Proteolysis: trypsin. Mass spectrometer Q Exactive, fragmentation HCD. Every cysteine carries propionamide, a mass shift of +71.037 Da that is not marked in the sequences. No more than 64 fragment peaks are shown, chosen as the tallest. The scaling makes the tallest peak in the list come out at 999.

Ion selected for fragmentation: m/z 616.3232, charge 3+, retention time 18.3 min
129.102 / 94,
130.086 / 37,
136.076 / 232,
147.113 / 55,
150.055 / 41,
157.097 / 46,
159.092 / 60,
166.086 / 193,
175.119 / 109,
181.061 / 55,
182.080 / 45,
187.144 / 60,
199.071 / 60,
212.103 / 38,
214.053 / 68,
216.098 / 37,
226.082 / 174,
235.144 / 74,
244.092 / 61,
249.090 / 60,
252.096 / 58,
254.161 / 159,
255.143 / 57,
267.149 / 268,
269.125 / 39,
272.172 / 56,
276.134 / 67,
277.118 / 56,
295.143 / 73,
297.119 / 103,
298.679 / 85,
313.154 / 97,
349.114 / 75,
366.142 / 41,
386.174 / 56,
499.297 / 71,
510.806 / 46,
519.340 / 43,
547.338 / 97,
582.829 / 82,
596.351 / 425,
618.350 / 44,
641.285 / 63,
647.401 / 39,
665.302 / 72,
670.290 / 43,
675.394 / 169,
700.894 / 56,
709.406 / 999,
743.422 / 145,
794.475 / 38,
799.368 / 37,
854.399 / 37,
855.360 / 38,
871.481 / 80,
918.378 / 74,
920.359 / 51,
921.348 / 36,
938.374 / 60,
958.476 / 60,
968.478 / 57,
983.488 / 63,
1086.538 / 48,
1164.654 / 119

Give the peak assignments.
y1 (175.119), y2 (272.172), y4 (499.297), y5 (596.351), y5 2+ (298.679), y6 (743.422), y7 (871.481), y10 (1164.654), y10 2+ (582.829), y12 2+ (709.406), b2 (244.092), y2-H2O (254.161), y2-NH3 (255.143), y12-NH3 2+ (700.894), b2-H2O (226.082), b3-H2O (297.119), b6-H2O (665.302), b9-H2O (958.476), b10-H2O (1086.538), a2 (216.098), internal PN (212.103), internal QF (276.134), internal PRPPV (547.338), internal PRPPVQ (675.394)

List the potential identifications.
ENADPRPPVQFPNLPR
Confidence: very high